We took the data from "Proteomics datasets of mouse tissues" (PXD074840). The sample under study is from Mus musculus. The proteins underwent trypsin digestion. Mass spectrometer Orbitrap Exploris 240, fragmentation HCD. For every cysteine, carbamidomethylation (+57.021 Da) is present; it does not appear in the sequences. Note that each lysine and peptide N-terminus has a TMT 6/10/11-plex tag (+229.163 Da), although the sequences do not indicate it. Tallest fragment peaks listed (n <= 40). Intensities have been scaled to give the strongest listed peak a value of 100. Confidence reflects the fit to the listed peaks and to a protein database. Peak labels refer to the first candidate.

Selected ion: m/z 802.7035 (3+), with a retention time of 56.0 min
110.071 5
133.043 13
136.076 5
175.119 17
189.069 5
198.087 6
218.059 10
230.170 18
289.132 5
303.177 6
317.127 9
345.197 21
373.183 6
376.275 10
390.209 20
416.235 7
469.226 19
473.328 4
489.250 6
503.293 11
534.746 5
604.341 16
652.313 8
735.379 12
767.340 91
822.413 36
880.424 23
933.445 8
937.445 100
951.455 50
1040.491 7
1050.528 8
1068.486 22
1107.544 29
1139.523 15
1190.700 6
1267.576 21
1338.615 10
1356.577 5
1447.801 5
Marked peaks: 937.445 b7, 767.340 b5, 951.455 y8, 822.413 y7, 1107.544 y10, 880.424 b6, 1068.486 b8, 345.197 b1, 1267.576 y11, 390.209 y3, 230.170 whole tag, 175.119 y1, 604.341 y5, 1139.523 b9, 133.043 Imm-C(cam), 735.379 y6, 503.293 y4, 1338.615 y12, 218.059 internal CG, 317.127 internal CGV, 1050.528 y9, 652.313 b4, 933.445 y8-H2O, 1040.491 a8, 303.177 y2, 489.250 b3, 373.183 y3-NH3, 136.076 Imm-Y, 1356.577 b11, 189.069 internal GM
Best hit: N[Deamidated]GSYDIGMACGVESMTLSQR (99%)
PTMs: deamidation on N1; Formula: C95[13C]4H161N26[15N]O36S3; Monoisotopic mass: 2405.0864 Da; Precursor error: +0.9 ppm; Bond coverage: 18 of 19; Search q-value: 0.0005; Protein: 3-ketoacyl-CoA thiolase B, peroxisomal (Acaa1b, Q8VCH0); Location: 139-158; Organism: Mus musculus